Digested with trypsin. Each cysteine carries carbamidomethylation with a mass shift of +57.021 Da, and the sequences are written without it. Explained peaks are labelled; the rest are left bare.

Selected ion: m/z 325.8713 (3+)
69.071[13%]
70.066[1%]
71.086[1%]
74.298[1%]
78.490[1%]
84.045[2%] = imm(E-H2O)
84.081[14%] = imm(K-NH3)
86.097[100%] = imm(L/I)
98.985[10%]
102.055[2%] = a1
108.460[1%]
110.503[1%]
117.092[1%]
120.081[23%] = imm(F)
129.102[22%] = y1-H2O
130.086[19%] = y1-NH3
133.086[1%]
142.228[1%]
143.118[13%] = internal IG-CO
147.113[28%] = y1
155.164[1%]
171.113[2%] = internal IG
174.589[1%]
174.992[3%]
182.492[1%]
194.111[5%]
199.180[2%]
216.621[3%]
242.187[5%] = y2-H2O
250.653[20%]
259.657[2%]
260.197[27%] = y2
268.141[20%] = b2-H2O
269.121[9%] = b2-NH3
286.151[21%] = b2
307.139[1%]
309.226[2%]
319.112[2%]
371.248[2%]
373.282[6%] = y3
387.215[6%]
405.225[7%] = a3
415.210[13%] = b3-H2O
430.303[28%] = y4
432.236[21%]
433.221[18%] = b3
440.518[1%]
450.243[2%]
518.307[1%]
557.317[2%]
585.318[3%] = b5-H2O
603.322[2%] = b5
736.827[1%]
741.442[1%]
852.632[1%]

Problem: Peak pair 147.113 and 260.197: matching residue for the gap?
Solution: The residue mass of leucine or isoleucine (L/I) is 113.084, which matches the gap of 113.084.

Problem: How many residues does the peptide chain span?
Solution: Peptide length = 8 residues.

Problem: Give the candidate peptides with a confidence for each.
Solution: ERFIGLLK
Conf.: 0.99

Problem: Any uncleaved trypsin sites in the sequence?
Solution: Yes: after R2 (1 in all).

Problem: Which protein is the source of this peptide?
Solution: Flagellar hook-associated protein FlgL (DB721_05440, A0A7Z6SRG3, Helicobacter pylori), residues 631 to 638; the same sequence is also encoded elsewhere (other genes: 1).

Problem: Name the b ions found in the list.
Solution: b2, b3 and b5.